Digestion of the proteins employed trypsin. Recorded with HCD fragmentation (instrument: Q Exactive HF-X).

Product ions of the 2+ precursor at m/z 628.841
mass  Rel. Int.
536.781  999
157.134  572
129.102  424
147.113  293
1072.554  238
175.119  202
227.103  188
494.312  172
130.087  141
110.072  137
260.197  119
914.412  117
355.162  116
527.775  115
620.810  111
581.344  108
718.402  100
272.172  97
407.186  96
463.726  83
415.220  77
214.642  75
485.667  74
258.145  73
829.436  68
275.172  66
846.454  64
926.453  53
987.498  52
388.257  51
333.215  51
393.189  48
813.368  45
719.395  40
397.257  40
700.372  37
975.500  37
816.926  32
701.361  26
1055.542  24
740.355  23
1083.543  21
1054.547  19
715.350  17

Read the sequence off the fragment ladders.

The precursor has m/z 628.841 and charge 2+, which gives a neutral mass of 1255.667 Da.

For the y series, read from the C-terminus and start from water plus a proton (19.018):
y1 147.113: +128.095 = K
y2 260.197: +113.084 = L/I
y3 397.257: +137.060 = H
y4 494.312: +97.055 = P
y5 581.344: +87.032 = S
y6 718.402: +137.058 = H
y7 846.454: +128.052 = Q
y8 975.500: +129.046 = E
y9 1072.554: +97.054 = P
Step from the last y ion to MH+: 184.12 = a gap that could be A + L/I

That gives (184.12 Da)PEQHSPHLK; these steps do not settle the rest. Any L could be I.

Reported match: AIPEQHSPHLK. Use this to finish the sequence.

The gap of 184.12 is AI, calculated 184.121.
The whole peptide comes to 1255.667 Da, against 1255.667 measured.

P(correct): 99%
Ion assignments:
- 147.113: y1 +K
- 260.197: y2 +L
- 397.257: y3 +H
- 494.312: y4 +P
- 581.344: y5 +S
- 718.402: y6 +H
- 846.454: y7 +Q
- 975.500: y8 +E
- 1072.554: y9 +P
- 536.781: y9^2
- 129.102: y1-H2O
- 130.087: y1-NH3
- 829.436: y7-NH3
- 415.220: y7-NH3^2
- 1054.547: y9-H2O
- 1055.542: y9-NH3
- 527.775: y9-H2O^2
- 157.134: a2
- 227.103: int PE
- 355.162: int PEQ
- 110.072: immonium H